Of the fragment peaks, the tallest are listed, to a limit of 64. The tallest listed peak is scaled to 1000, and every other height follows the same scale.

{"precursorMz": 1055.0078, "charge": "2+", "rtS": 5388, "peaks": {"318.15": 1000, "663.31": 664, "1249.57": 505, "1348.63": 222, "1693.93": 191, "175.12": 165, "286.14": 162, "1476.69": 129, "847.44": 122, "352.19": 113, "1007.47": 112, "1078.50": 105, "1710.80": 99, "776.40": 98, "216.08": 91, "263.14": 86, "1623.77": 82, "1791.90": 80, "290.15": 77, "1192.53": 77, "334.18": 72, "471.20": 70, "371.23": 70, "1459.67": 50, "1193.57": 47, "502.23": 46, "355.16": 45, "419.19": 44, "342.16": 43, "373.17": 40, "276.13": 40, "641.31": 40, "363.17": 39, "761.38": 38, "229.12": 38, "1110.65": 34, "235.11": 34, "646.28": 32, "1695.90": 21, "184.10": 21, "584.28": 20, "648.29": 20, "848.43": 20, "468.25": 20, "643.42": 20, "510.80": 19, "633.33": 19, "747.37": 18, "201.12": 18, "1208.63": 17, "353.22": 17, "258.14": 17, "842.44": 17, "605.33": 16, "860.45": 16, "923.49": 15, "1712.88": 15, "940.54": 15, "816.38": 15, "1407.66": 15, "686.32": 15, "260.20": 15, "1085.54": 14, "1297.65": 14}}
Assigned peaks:
- 175.12: y1
- 290.15: y2
- 419.19: y3
- 663.31: y5
- 776.40: y6
- 847.44: y7
- 1007.47: y8
- 1078.50: y9
- 1192.53: y10
- 1249.57: y11
- 1348.63: y12
- 1476.69: y13
- 1623.77: y14
- 1710.80: y15
- 229.12: b2
- 286.14: b3
- 633.33: b6
- 761.38: b7
- 860.45: b8
- 646.28: y5-NH3
- 1459.67: y13-NH3
- 468.25: b5-H2O
- 842.44: b8-H2O
- 201.12: a2
- 258.14: a3
- 605.33: a6
- 235.11: int. SF
- 276.13: int. FQ
- 363.17: int. SFQ
- 373.17: int. DGLS
Call: LDGLSFQVGNAC[Carbamidomethyl]ALPFEDR
Confidence: 0.99
Also possible: nothing close
Modifications: carbamidomethylation on C12; Error: +0.6 ppm; Intensity explained: 57%; Residues the ladder does not order: L1-D2, P15-F16

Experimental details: The sample material stems from Myxococcus xanthus DK 1622. Sample conditions: strain: DK1622 derivative. The protease used was trypsin. MS/MS acquired on Q Exactive.